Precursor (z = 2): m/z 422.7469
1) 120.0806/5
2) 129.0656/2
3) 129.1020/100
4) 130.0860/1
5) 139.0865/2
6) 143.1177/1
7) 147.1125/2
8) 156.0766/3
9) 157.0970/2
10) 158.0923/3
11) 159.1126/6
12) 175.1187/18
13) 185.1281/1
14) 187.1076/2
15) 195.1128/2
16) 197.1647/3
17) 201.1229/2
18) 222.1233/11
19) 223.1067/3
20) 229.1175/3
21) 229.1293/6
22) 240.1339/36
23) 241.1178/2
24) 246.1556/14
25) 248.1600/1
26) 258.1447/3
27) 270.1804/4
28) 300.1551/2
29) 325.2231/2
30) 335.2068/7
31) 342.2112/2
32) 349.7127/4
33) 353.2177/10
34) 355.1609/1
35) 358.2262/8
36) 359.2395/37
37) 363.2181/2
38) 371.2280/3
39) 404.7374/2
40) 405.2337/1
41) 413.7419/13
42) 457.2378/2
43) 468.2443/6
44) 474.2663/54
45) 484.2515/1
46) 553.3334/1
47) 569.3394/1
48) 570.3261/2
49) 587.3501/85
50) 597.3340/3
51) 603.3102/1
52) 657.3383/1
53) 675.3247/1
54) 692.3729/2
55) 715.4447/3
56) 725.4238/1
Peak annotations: y1 +R at 175.1187, y2 +A at 246.1556, y3 +I at 359.2395, y4 +D at 474.2663, y5 +L at 587.3501, y6 +K at 715.4447, y6 2+ at 358.2262, b2 +EK at 258.1447, b3 +L at 371.2280, y1-NH3 at 158.0923, y2-NH3 at 229.1293, y3-NH3 at 342.2112, y4-NH3 at 457.2378, y5-H2O at 569.3394, y5-NH3 at 570.3261, y6-NH3 2+ at 349.7127, b2-H2O at 240.1339, b2-NH3 at 241.1178, b3-H2O at 353.2177, b4-H2O at 468.2443, parent-H2O 2+ at 413.7419, int. IA at 185.1281, int. LD-CO at 201.1229, int. LD at 229.1175, int. DIA at 300.1551
Best match: EKLDIAR 98%
Mods: none | Precursor error: -2.6 ppm | Share of listed intensity explained: 64% | Bonds covered: 6 of 6 | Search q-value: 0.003 | Measured neutral mass: 843.479 Da | Residues whose order the peaks leave open: none

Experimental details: Sample from Marchantia polymorpha. Proteolytic enzyme: trypsin. The spectra come from Orbitrap Exploris 480, and fragmentation was by HCD.